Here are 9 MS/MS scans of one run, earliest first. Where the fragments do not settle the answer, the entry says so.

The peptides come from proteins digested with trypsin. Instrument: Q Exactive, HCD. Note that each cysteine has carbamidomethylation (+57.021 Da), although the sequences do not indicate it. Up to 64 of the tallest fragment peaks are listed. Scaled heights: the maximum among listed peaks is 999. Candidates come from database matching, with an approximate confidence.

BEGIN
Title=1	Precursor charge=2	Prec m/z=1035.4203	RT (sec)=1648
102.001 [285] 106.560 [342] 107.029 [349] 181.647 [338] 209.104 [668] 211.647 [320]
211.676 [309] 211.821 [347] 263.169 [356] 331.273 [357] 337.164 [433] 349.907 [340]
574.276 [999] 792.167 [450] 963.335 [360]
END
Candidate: AHQGNAYEEDDEHPGMNR
Assignment confidence: 60%
Peak assignments: 209.104 b2, 337.164 b3, 574.276 y5

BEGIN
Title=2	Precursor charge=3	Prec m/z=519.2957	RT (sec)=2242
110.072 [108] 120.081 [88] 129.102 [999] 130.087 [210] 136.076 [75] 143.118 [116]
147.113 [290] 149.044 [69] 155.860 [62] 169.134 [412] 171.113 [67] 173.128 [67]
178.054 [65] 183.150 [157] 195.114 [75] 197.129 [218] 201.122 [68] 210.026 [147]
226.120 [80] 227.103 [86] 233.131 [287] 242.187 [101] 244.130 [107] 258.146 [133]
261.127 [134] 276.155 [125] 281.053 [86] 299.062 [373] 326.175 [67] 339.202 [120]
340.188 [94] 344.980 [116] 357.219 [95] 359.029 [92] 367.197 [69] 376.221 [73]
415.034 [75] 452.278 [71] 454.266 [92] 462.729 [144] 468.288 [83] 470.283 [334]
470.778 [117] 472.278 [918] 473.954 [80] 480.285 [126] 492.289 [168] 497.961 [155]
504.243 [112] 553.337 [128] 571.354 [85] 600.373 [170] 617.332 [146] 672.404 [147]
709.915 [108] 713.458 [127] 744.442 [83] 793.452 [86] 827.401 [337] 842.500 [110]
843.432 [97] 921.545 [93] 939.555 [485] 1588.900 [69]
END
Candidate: M(ox)LDKLPELKPVEK
Assignment confidence: 99%
Molecular formula: C70H122N16O21S
Calculated monoisotopic mass: 1554.8691 Da
Bond coverage: 9 of 12
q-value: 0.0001
Peak assignments: 129.102 y1-18, 130.087 y1-17, 147.113 y1, 197.129 b2-64, 233.131 a2, 258.146 y2-18, 261.127 b2, 276.155 y2, 340.188 int LPE, 357.219 y3-18, 454.266 y4-18, 470.283 y8^2, 472.278 y4, 504.243 b4, 553.337 b5-64, 600.373 y5, 617.332 b5, 713.458 y6, 842.500 y7, 843.432 b7, 921.545 y8-18, 939.555 y8

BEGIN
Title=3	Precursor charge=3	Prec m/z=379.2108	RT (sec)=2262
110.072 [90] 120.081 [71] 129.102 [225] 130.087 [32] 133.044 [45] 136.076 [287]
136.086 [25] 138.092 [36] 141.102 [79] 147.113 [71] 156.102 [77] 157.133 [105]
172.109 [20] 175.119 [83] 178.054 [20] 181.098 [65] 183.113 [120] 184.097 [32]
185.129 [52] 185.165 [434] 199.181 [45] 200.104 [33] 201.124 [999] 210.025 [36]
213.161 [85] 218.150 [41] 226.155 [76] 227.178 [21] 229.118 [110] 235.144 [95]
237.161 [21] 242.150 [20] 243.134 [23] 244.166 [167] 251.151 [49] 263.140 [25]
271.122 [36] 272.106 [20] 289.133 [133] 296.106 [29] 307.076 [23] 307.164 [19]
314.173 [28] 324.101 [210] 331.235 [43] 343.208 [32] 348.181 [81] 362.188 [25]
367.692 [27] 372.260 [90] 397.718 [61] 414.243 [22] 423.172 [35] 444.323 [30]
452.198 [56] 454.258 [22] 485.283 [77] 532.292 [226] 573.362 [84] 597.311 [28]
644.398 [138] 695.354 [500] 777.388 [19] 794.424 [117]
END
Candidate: DLLVYCKPK
Assignment confidence: 99%
Molecular formula: C52H86N12O14S
Calculated monoisotopic mass: 1134.6107 Da
Bond coverage: 7 of 8
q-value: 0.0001
Peak assignments: 129.102 y1-18, 130.087 y1-17, 133.044 imm C(cam), 136.076 imm Y, 147.113 y1, 185.165 int LV-28, 201.124 a2, 213.161 int LV, 226.155 y2-18, 229.118 b2, 235.144 int VY-28, 244.166 y2, 263.140 int VY, 289.133 int CK, 296.106 int YC-28, 324.101 int YC, 348.181 y5^2, 372.260 y3, 397.718 y6^2, 423.172 int VYC, 452.198 int YCK, 454.258 y7^2, 532.292 y4, 695.354 y5, 794.424 y6

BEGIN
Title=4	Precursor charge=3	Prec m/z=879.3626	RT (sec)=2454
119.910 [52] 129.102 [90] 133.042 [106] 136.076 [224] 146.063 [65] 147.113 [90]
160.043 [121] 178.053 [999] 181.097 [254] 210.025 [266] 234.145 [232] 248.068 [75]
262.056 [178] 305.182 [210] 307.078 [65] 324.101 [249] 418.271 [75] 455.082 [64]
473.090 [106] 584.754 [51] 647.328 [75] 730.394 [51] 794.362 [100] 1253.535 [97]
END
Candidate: YCPSIAAGGVSCCSDEQM(ox)DNLASK
Assignment confidence: 90%
Molecular formula: C104H166N30O42S4
Calculated monoisotopic mass: 2635.0659 Da
Bond coverage: 8 of 23
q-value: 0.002
Peak assignments: 129.102 y1-18, 133.042 imm C(cam), 136.076 imm Y, 147.113 y1, 234.145 y2, 305.182 y3, 324.101 b2, 418.271 y4, 647.328 y6, 794.362 y7, 1253.535 y11

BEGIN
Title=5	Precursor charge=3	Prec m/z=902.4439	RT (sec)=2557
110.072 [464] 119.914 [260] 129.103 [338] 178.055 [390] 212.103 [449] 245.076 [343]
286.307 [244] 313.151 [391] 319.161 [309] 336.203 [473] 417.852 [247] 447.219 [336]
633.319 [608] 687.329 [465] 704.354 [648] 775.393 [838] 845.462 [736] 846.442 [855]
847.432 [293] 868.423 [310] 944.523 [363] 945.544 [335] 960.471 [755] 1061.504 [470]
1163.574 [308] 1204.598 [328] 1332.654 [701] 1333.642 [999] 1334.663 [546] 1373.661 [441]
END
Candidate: VVHPPMLAVGSDEPNTTNAAASVQGDK
Assignment confidence: 90%
Molecular formula: C114H185N33O41S
Calculated monoisotopic mass: 2704.3126 Da
Bond coverage: 12 of 26
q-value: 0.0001
Peak assignments: 110.072 imm H, 129.103 y1-18, 212.103 int PN, 245.076 int DE, 313.151 int PNT, 319.161 y3, 336.203 b3, 447.219 y4, 633.319 y6, 687.329 y14^2, 704.354 y7, 775.393 y8, 845.462 b8, 846.442 y9, 944.523 b9, 960.471 y10, 1061.504 y11, 1332.654 b13, 1373.661 y14

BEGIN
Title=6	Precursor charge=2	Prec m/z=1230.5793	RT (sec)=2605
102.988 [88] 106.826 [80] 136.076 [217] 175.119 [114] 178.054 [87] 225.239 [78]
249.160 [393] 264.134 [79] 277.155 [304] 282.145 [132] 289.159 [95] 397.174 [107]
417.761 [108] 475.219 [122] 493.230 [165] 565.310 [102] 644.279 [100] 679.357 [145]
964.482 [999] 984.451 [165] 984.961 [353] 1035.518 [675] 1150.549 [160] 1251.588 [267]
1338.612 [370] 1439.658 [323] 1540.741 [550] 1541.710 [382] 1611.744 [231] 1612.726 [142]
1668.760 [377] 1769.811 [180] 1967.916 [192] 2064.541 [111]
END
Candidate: IYTDPTTGATTSTDAPSTNYLNR
Assignment confidence: 99%
Molecular formula: C104H162N28O41
Calculated monoisotopic mass: 2459.1452 Da
Bond coverage: 16 of 22
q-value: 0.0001
Peak assignments: 136.076 imm Y, 175.119 y1, 249.160 a2, 277.155 b2, 289.159 y2, 475.219 b4-18, 493.230 b4, 565.310 y4, 679.357 y5, 964.482 y8, 984.451 y19^2, 984.961 y19^2 isotope, 1035.518 y9, 1150.549 y10, 1251.588 y11, 1338.612 y12, 1439.658 y13, 1540.741 y14, 1611.744 y15, 1668.760 y16, 1769.811 y17, 1967.916 y19

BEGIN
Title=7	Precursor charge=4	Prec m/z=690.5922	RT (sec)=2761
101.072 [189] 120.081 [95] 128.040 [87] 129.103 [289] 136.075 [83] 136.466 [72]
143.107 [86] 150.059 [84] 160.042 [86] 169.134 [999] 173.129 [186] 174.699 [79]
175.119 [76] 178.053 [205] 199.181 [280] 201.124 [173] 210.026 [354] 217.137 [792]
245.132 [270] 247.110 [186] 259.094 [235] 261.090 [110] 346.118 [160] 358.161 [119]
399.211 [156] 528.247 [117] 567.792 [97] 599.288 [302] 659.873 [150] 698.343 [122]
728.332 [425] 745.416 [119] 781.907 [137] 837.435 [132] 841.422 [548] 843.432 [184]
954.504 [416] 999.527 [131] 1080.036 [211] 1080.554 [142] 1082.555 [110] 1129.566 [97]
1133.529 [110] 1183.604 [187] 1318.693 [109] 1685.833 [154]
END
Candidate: LMEEVCGGAKPYLQTQLLEAEHSR
Assignment confidence: 90%
Molecular formula: C118H191N33O39S2
Calculated monoisotopic mass: 2758.3418 Da
Bond coverage: 11 of 23
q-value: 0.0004
Peak assignments: 101.072 imm Q, 136.075 imm Y, 175.119 y1, 217.137 a2, 245.132 b2, 346.118 int CGGA, 358.161 int EEV, 399.211 y3, 528.247 y4, 599.288 y5, 728.332 y6, 841.422 y7, 954.504 y8, 999.527 y18^2, 1082.555 y9, 1183.604 y10

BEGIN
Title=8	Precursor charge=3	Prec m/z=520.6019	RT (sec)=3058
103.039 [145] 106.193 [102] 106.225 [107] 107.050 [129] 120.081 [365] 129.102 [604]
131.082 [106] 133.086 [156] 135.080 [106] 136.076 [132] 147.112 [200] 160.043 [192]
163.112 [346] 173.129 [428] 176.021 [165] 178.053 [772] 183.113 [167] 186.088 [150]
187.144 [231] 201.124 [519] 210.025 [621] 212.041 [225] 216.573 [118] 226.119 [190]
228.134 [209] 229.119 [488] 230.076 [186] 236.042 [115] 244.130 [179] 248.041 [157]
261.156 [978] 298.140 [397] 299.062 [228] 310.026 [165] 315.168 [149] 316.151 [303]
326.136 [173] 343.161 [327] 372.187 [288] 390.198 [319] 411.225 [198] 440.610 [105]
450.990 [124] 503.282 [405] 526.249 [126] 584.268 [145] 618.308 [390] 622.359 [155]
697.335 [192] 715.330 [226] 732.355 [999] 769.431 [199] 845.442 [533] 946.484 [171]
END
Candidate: IDSLNATLNDLENK
Assignment confidence: 99%
Molecular formula: C65H110N18O26
Calculated monoisotopic mass: 1558.7839 Da
Bond coverage: 10 of 13
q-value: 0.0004
Peak assignments: 129.102 y1-18, 131.082 y2^2, 147.112 y1, 186.088 int NA, 201.124 a2, 228.134 int LN, 229.119 b2, 230.076 int ND, 244.130 y2-17, 261.156 y2, 298.140 b3-18, 315.168 int SLN, 316.151 b3, 343.161 int LND, 372.187 y3-18, 390.198 y3, 411.225 b4-18, 503.282 y4, 526.249 b5-17, 618.308 y5, 715.330 y6-17, 732.355 y6, 845.442 y7, 946.484 y8

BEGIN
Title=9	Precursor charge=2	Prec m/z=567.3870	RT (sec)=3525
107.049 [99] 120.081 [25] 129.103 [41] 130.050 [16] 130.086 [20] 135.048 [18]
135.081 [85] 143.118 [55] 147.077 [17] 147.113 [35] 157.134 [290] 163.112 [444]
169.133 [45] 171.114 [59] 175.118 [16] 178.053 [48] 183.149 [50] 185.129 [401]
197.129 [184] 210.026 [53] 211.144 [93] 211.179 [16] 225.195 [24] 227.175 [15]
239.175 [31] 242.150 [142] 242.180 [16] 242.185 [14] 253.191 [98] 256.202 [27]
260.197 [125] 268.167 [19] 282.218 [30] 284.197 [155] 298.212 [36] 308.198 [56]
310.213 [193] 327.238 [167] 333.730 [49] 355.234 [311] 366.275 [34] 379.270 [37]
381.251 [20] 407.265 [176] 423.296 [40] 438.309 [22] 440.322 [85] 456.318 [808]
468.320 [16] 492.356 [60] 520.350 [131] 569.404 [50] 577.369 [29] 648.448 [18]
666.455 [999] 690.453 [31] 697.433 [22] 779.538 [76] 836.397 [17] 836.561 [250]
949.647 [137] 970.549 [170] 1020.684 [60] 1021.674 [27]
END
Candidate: LALGIPLPVIK
Assignment confidence: 99%
Molecular formula: C56H100N12O12
Calculated monoisotopic mass: 1132.7584 Da
Bond coverage: 9 of 10
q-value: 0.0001
Peak assignments: 129.103 y1-18, 130.086 y1-17, 143.118 int LG-28, 147.113 y1, 157.134 a2, 169.133 int PV-28, 171.114 int LG, 183.149 int IP-28, 185.129 b2, 197.129 int PV, 211.144 int IP, 242.150 int ALG, 242.185 y2-18, 260.197 y2, 268.167 int GIP, 284.197 int LGI, 298.212 b3, 308.198 int PLP, 310.213 int LPV, 327.238 a4, 333.730 y6^2, 355.234 b4, 381.251 int LGIP, 407.265 int PLPV, 423.296 int LPVI, 438.309 y4-18, 440.322 a5, 456.318 y4, 468.320 b5, 520.350 int PLPVI, 569.404 y5, 666.455 y6, 779.538 y7, 836.561 y8, 949.647 y9, 1020.684 y10